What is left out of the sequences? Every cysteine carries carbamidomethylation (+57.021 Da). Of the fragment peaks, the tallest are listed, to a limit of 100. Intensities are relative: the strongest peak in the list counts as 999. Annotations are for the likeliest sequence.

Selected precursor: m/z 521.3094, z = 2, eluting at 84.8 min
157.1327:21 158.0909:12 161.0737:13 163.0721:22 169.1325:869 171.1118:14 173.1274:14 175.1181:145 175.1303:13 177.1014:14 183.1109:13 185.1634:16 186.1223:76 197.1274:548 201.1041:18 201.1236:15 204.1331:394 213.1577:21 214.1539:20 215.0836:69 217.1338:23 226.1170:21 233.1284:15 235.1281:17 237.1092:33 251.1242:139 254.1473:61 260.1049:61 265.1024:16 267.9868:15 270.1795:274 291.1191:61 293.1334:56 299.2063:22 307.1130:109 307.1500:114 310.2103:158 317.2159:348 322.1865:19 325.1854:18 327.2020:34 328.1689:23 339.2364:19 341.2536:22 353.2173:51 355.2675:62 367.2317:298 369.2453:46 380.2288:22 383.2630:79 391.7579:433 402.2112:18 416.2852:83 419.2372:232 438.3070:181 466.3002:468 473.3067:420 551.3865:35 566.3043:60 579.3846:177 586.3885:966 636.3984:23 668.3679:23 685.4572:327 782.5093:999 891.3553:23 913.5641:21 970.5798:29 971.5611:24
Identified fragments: 782.5093 is y8, 586.3885 is y6, 169.1325 is int PV-CO, 197.1274 is int PV, 391.7579 is y8^2, 473.3067 is y5, 204.1331 is y2, 685.4572 is y7, 367.2317 is int PVLG, 270.1795 is int VLG, 579.3846 is int PVLGIV, 310.2103 is int PVL, 416.2852 is y4, 383.2630 is int VLGI, 186.1223 is y2-H2O, 260.1049 is b3, 327.2020 is int GIVG, 328.1689 is int MPV, 213.1577 is int VL, 185.1634 is int VL-CO, 171.1118 is int LG
Proposed peptides:
* AGMPVLGIVGK: 0.95
Calculated monoisotopic mass: 1040.6052 Da | Backbone bonds with an ion: 6 of 10 | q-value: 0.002 | Measured neutral mass: 1040.604 Da | Residues the ladder does not order: A1-M3, I8-V9, G10-K11

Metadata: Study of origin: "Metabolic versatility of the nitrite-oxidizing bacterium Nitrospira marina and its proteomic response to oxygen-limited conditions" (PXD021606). The biological material was derived from Nitrospira marina Nb-295. Sample details: strain: Nb-295; material: cells. Peptides were generated by digestion with trypsin. The data come from Q Exactive.